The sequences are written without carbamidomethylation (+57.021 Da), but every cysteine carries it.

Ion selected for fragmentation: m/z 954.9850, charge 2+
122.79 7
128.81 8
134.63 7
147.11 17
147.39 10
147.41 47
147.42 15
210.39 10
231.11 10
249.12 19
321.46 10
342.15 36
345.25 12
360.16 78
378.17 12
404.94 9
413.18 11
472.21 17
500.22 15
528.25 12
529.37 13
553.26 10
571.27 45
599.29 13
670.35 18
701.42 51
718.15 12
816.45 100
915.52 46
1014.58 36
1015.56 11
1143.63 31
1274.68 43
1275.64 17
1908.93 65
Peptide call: EFTASVMEVVN[+0.9840]GDALVVK (99%)
Mods: deamidation on N11 | Precursor error: +0.2 ppm | Matched intensity: 53% | Bonds covered: 10 of 17 | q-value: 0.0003 | Species: Trichoplusia ni | Precursor neutral mass: 1907.955 Da
Peak annotations: 147.11 = y1, 249.12 = a2, 345.25 = y3, 360.16 = b3-H2O, 378.17 = b3, 529.37 = y5, 701.42 = y7, 816.45 = y8, 915.52 = y9, 1014.58 = y10, 1143.63 = y11, 1274.68 = y12

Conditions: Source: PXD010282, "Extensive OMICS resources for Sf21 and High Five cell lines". Species in the dataset: Spodoptera frugiperda and Trichoplusia ni. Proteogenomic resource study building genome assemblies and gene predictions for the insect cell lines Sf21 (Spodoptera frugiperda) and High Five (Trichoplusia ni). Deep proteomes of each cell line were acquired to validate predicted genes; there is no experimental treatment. Sample conditions: strain: High Five; material: cells; extract: tryptic peptides, high pH reversed-phase prefractionated; method: MaxQuant Andromeda peak list, HCD FTMS. Protein digestion was performed with trypsin. The software merged each recognised isotope cluster into one peak at charge 1.